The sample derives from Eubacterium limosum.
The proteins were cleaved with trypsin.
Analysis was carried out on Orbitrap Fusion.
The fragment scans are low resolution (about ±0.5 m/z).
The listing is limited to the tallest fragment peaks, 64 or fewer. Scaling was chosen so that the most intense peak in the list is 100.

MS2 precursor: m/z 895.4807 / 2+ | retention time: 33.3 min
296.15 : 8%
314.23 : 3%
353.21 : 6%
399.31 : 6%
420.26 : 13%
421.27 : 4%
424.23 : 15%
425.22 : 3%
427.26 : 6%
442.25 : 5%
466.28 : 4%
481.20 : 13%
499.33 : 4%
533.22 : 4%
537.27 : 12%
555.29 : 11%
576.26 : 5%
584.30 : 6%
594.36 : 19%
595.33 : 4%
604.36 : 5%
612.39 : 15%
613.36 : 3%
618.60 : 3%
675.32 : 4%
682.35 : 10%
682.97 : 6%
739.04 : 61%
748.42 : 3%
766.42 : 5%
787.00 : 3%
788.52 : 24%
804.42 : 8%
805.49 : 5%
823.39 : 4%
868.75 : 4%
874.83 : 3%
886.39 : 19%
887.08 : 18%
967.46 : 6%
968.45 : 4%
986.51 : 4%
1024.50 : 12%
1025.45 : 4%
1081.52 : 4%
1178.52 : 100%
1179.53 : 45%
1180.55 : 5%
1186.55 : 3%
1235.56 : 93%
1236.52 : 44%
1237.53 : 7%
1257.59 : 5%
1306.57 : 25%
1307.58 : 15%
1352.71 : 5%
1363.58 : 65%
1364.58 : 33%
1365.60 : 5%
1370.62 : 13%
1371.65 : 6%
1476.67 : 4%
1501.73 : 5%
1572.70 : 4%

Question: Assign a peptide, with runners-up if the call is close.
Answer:
1) ITVIGAGPGGYEAAIMAAK 99%

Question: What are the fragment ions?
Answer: 420.26 = y4, 533.22 = y5, 604.36 = y6, 675.32 = y7, 804.42 = y8, 967.46 = y9, 1024.50 = y10, 1081.52 = y11, 1178.52 = y12, 1235.56 = y13, 1306.57 = y14, 1363.58 = y15, 682.35 = y15(2+), 1476.67 = y16, 739.04 = y16(2+), 788.52 = y17(2+), 314.23 = b3, 427.26 = b4, 555.29 = b6, 612.39 = b7, 766.42 = b9, 823.39 = b10, 986.51 = b11, 1186.55 = b13, 1257.59 = b14, 1370.62 = b15, 1501.73 = b16, 1572.70 = b17, 296.15 = b3-H2O, 466.28 = b5-H2O, 537.27 = b6-H2O, 594.36 = b7-H2O, 748.42 = b9-H2O, 1352.71 = b15-H2O, 399.31 = a4, 584.30 = a7, 886.39 = prec-H2O(2+), 421.27 = y4 13C, 613.36 = b7 13C, 1025.45 = y10 13C, 1179.53 = y12 13C, 1236.52 = y13 13C, 1307.58 = y14 13C, 1364.58 = y15 13C, 1371.65 = b15 13C

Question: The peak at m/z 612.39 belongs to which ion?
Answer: That peak, m/z 612.39, is b7: the first 7 residues (ITVIGAG), charge 1+.

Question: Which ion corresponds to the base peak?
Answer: m/z 1178.52 is y12: the last 12 residues (PGGYEAAIMAAK), charge 1+.

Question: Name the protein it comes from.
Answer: Dihydrolipoyl dehydrogenase (lpd, A0A6N2YYR4), residues 3 to 21 (not unique: other genes encoding it, 1).

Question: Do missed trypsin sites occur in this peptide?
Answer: Zero missed sites.